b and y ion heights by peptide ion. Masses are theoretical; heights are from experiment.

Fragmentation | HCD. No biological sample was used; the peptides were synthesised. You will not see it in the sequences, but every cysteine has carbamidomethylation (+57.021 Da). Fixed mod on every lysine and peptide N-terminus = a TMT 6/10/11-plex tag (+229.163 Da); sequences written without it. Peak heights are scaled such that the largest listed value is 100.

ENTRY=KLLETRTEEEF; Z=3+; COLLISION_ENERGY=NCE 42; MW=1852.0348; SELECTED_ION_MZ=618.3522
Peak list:
> 166.09|87 = y1
> 294.22|84 = b1++
> 350.76|59 = b2++
> 407.30|54 = b3++
> 471.82|100 = b4++
> 522.35|36 = b5++
> 587.43|18 = b1
> 600.40|2 = b6++
> 700.51|6 = b2
> 715.44|3 = b8++
> 810.36|5 = y6
> 813.60|5 = b3
> 911.41|36 = y7
> 942.64|7 = b4
> 1040.45|12 = y8
> 1043.69|3 = b5
> 1153.54|12 = y9
> 1266.62|15 = y10

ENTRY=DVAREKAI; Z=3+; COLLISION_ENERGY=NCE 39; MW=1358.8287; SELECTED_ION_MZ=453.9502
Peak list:
> 132.10|21 = y1
> 203.14|15 = y2
> 336.21|33 = b4++
> 345.20|92 = b1
> 400.73|9 = b5++
> 423.27|3 = y5++
> 444.27|69 = b2
> 458.79|12 = y6++
> 508.33|100 = y7++
> 515.30|43 = b3
> 560.40|19 = y3
> 579.36|2 = b6++
> 689.44|15 = y4
> 800.45|7 = b5

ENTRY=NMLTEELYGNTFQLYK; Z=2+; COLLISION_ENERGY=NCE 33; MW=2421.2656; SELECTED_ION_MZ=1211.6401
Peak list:
> 344.21|41 = b1
> 376.28|89 = y1
> 475.25|78 = b2
> 539.34|88 = y2
> 588.34|72 = b3
> 652.42|48 = y3
> 689.39|50 = b4
> 780.48|33 = y4
> 818.43|50 = b5
> 927.55|39 = y5
> 947.47|100 = b6
> 1028.60|25 = y6
> 1060.55|100 = b7
> 1199.66|75 = y8
> 1223.62|47 = b8
> 1280.64|23 = b9
> 1362.73|55 = y9
> 1475.81|20 = y10

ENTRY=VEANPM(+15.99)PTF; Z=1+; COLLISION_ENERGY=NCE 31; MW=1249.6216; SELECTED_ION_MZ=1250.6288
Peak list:
> 267.13|2 = y2
> 329.24|13 = b1
> 364.19|18 = y3
> 458.28|31 = b2
> 511.22|2 = y4
> 529.32|32 = b3
> 608.27|8 = y5
> 643.36|100 = b4
> 740.41|27 = b5
> 887.45|14 = b6
> 1085.55|1 = b8

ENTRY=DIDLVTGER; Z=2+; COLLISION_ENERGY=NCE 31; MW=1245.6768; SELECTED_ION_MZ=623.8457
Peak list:
> 175.12|100 = y1
> 304.16|5 = y2
> 345.20|53 = b1
> 361.18|4 = y3
> 458.28|18 = b2
> 462.23|7 = y4
> 561.30|5 = y5
> 573.31|78 = b3
> 674.38|64 = y6
> 686.39|30 = b4
> 785.46|25 = b5
> 789.41|16 = y7
> 886.51|11 = b6
> 902.49|25 = y8
> 943.53|7 = b7
> 1072.57|18 = b8

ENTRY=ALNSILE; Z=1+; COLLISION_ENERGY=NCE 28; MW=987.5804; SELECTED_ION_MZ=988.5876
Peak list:
> 261.14|3 = y2
> 301.21|28 = b1
> 414.29|33 = b2
> 528.33|32 = b3
> 615.37|63 = b4
> 728.45|100 = b5
> 841.53|74 = b6

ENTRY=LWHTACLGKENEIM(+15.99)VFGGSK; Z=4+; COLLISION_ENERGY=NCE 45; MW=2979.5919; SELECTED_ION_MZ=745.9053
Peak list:
> 333.70|36 = b3++
> 343.25|52 = b1
> 362.71|7 = y5++
> 376.28|65 = y1
> 384.22|38 = b4++
> 419.74|15 = b5++
> 463.31|18 = y2
> 485.77|11 = y7++
> 499.76|17 = b6++
> 509.30|5 = b9+++
> 520.33|31 = y3
> 529.33|41 = b2
> 542.31|3 = y8++
> 552.31|5 = b10+++
> 556.30|2 = b7++
> 577.35|100 = y4
> 584.81|2 = b8++
> 590.32|7 = b11+++
> 624.01|1 = y13+++
> 633.34|8 = b12+++
> 666.39|26 = b3
> 724.42|51 = y5
> 763.44|2 = b9++
> 767.44|11 = b4
> 823.49|16 = y6
> 827.96|3 = b10++
> 838.48|9 = b5
> 884.98|7 = b11++
> 935.51|8 = y13++
> 949.50|11 = b12++
> 970.52|4 = y7
> 998.51|6 = b6
> 1083.61|2 = y8
> 1111.59|3 = b7
> 1168.61|3 = b8

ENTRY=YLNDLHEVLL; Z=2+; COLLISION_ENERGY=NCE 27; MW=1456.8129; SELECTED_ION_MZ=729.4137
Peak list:
> 245.19|2 = y2
> 493.27|19 = b6++
> 557.79|90 = b7++
> 607.32|100 = b8++
> 610.36|2 = y5
> 663.87|46 = b9++
> 723.44|3 = y6
> 735.39|12 = b4
> 848.47|8 = b5
> 985.53|2 = b6
> 1114.57|1 = b7

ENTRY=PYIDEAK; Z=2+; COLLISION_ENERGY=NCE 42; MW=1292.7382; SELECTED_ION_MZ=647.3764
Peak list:
> 376.28|100 = y1
> 447.31|66 = y2
> 490.29|78 = b2
> 576.36|72 = y3
> 603.37|32 = b3
> 691.38|41 = y4
> 718.40|78 = b4
> 804.47|24 = y5
> 847.44|28 = b5
> 918.48|14 = b6
> 967.53|11 = y6